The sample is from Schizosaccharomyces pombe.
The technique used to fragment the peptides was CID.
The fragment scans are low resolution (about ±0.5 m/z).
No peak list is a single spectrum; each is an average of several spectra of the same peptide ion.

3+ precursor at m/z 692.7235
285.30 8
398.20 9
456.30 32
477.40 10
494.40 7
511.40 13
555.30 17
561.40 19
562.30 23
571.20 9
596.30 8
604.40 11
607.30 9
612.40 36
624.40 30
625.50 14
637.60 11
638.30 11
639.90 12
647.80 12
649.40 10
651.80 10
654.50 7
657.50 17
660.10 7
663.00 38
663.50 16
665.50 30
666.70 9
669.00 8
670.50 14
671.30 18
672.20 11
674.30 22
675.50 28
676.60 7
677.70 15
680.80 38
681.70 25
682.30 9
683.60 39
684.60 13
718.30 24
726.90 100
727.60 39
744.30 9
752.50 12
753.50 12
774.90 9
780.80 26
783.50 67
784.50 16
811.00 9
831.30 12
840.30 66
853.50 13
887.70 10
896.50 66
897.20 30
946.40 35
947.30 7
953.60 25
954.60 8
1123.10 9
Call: GQVIIIGATNRPDAVDPALR - secure, 99%
Molecular formula: C90H154N28O28 | Calculated mass: 2075.1487 Da | Bonds covered: 12 of 19 | Species: Schizosaccharomyces pombe | Order not shown by the fragments: G1-Q2, G7-A8, P12-A14, P17-R20
Labelled peaks:
- b3, 285.30
- b4, 398.20
- y4, 456.30
- y9++, 477.40
- b5-NH3, 494.40
- b5, 511.40
- y10++, 555.30
- b11++, 562.30
- y5, 571.20
- y11++, 612.40
- b6, 624.40
- b6 isotope, 625.50
- y12++, 663.00
- y6, 670.50
- y14++, 726.90
- b8, 752.50
- y15++, 783.50
- b16++, 811.00
- y16++, 840.30
- b9, 853.50
- y17++, 896.50
- y18++, 946.40
- y9, 953.60
- y9 isotope, 954.60